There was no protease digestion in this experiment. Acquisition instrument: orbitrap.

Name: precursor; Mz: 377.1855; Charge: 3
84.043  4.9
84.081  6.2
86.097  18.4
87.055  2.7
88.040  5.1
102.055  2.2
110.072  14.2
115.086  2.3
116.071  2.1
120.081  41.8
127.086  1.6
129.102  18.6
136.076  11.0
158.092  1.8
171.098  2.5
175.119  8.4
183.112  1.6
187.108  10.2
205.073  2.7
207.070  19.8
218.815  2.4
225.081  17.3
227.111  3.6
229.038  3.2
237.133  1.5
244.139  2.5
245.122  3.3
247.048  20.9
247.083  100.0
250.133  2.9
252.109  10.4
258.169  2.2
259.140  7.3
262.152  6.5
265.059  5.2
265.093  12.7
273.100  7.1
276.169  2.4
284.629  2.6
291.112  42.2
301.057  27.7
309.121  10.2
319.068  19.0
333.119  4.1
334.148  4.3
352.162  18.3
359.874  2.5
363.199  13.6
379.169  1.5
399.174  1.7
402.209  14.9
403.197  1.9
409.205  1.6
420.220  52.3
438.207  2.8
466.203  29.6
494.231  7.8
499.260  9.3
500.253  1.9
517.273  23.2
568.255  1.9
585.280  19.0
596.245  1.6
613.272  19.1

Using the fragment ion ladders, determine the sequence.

The precursor at m/z 377.1855, charge 3+, has a neutral mass of 1128.535 Da.

y fragments, read from the C-terminus, starting with one water and one proton (19.018):
y1 175.119: +156.101 = R
y2 262.152: +87.033 = S
y3 363.199: +101.047 = T
y4 420.220: +57.021 = G
y5 517.273: +97.053 = P
Whole peptide (MH+) minus the last y ion: 612.27 = a gap (residues unknown)

b series | from N-terminus | start H+ (1.007):
b? 352.162: +351.155 = a gap (residues unknown)
b? 466.203: +114.041 = N
b? 613.272: +147.069 = F

Partial sequence: (351.155 Da)NFPGTSR.

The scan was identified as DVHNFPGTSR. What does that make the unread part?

351.155: DVH, 351.154 by calculation
Peptide mass: 1128.531 Da (calculated).

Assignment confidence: confident
Assigned peaks: immonium N = 87.055 | a1+ = 88.040 | immonium H = 110.072 | immonium F = 120.081 | y1-NH3+ = 158.092 | y1+ = 175.119 | a2+ = 187.108 | int(VH) = 237.133 | y2-H2O+ = 244.139 | y2-NH3+ = 245.122 | y5-H2O++ = 250.133 | int(HN) = 252.109 | y5++ = 259.140 | y2+ = 262.152 | b3-H2O+ = 334.148 | b3+ = 352.162 | y3+ = 363.199 | int(HNF) = 399.174 | y4-H2O+ = 402.209 | y4-NH3+ = 403.197 | y4+ = 420.220 | a4+ = 438.207 | b4+ = 466.203 | y5-H2O+ = 499.260 | y5+ = 517.273 | a5+ = 585.280 | b5-NH3+ = 596.245 | b5+ = 613.272